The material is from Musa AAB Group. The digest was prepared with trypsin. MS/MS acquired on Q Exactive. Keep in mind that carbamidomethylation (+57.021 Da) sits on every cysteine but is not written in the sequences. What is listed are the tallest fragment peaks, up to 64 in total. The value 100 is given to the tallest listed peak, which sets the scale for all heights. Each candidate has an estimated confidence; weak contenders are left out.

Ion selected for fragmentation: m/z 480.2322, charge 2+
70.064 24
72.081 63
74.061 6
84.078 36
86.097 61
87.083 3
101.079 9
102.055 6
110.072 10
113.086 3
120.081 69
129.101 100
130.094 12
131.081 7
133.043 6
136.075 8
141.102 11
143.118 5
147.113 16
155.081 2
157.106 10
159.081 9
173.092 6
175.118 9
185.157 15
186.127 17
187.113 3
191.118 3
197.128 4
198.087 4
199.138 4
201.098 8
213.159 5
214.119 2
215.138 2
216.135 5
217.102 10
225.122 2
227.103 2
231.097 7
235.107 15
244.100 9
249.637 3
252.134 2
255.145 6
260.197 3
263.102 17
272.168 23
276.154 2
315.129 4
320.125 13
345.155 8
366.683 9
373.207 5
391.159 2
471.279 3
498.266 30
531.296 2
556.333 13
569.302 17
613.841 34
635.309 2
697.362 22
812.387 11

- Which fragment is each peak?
  m/z 175.118: y1
m/z 272.168: y2
m/z 498.266: y4
m/z 249.637: y4^2
m/z 569.302: y5
m/z 697.362: y7
m/z 812.387: y8
m/z 263.102: b2
m/z 320.125: b3
m/z 391.159: b4
m/z 255.145: y2-17
m/z 235.107: a2
m/z 315.129: int. DGAA
m/z 70.064: immonium P
m/z 102.055: immonium E
m/z 120.081: immonium F

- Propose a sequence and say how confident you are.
  FDGAAPEPR, 99%